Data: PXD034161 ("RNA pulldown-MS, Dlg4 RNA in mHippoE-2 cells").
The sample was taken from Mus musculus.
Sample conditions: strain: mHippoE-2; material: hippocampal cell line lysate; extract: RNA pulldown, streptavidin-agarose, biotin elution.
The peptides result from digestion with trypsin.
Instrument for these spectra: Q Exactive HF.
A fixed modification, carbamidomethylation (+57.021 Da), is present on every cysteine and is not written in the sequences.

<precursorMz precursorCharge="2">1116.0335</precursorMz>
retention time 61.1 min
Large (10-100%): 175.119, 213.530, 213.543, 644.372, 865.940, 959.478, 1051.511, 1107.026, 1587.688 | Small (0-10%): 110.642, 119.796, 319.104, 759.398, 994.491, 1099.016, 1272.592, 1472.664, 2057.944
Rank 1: ENQEPLRFEEAEDQVLER
Confidence: 90%
Chemical formula: C94H147N27O36; Calculated mass: 2230.0502 Da; Cleavages seen: 7 of 17; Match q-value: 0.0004; Measured neutral mass: 2230.052 Da; Stretches of unproven order: Q3-E4, P5-E10, A11-E12, Q14-E17
Matched peaks: 1107.026 = parent-H2O^2, 644.372 = y5, 1587.688 = b13, 175.119 = y1, 865.940 = y14^2, 1051.511 = y17^2, 959.478 = y8, 759.398 = y6, 1472.664 = b12, 994.491 = y16^2, 1272.592 = b10